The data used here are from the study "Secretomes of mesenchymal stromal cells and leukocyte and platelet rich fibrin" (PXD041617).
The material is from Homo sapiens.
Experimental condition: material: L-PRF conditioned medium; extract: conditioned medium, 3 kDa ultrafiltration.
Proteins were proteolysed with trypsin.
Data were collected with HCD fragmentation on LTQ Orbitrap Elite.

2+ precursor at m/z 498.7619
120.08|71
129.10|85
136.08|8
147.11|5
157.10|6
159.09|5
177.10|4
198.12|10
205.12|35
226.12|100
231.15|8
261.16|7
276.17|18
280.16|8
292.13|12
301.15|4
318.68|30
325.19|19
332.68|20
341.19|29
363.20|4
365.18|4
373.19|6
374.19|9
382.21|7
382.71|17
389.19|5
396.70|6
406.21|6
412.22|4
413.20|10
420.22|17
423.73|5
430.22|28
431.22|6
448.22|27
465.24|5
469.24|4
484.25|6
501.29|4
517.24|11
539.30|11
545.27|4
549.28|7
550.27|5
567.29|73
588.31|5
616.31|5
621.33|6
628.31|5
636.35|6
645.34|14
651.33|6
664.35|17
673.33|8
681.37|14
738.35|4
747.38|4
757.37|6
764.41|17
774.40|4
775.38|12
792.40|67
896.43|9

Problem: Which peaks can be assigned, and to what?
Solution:
226.12: internal PQ
567.29: b5+
120.08: imm(F)
792.40: b7+
205.12: y2+
332.68: b6++
325.19: internal PQV
276.17: b2+
764.41: a7+
420.22: b4+
664.35: b6+
292.13: internal SGF
775.38: b7-NH3+
539.30: a5+
198.12: internal PQ-CO
413.20: y4-NH3+
549.28: b5-H2O+
396.70: b7++
373.19: internal FPQ
636.35: a6+
616.31: y6-H2O+
412.22: y4-H2O+
774.40: b7-H2O+
363.20: b3+

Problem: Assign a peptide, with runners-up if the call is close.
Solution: FKSGFPQVS - confident

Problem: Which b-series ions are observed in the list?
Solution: b2, b3, b4, b5, b6 and b7.